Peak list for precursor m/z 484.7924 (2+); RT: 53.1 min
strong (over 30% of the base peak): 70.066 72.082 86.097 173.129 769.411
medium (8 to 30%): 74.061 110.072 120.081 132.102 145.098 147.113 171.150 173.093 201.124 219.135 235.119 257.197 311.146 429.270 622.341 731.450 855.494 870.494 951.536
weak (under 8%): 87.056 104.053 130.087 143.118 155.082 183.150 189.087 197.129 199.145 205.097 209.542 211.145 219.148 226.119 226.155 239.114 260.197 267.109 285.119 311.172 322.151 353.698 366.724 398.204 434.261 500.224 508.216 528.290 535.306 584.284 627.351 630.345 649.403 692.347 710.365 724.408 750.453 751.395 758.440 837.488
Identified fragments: 86.097 is Imm-L/I | 70.066 is Imm-P | 72.082 is Imm-V | 201.124 is y2-H2O | 855.494 is y8 | 132.102 is y1 | 219.135 is y2 | 74.061 is Imm-T | 750.453 is b7 | 183.150 is a2 | 630.345 is y6 | 211.145 is b2 | 87.056 is Imm-N | 758.440 is y7 | 366.724 is b7-H2O++ | 649.403 is b6 | 311.172 is internal PVN | 837.488 is b8
Plausible peptides:
1) LPKPVNTSL, confident, 99%
PTMs: none | Formula: C44H77N11O13 | Monoisotopic mass: 967.5702 Da | Bonds covered: 6 of 8 | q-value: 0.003 | Source protein: Regulation of nuclear pre-mRNA domain-containing protein 2 (RPRD2, Q5VT52) | Position in protein: 429-437 | Observed mass: 967.570 Da

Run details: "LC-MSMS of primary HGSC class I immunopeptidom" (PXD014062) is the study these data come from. Species sampled: Homo sapiens. Tumor homogenized in CHAPS lysis buffer; MHC class I peptides immunoprecipitated with W6/32 antibody beads, dried; nano-LC C18 56-min gradient on Q Exactive HF, data-dependent top-20 MS/MS. Conditions of this sample: material: ovarian tumor tissue; clinical group: high-grade serous ovarian carcinoma; extract: MHC class I immunoprecipitated peptides (W6/32). There was no protease digestion in this experiment. Instrument | Q Exactive HF.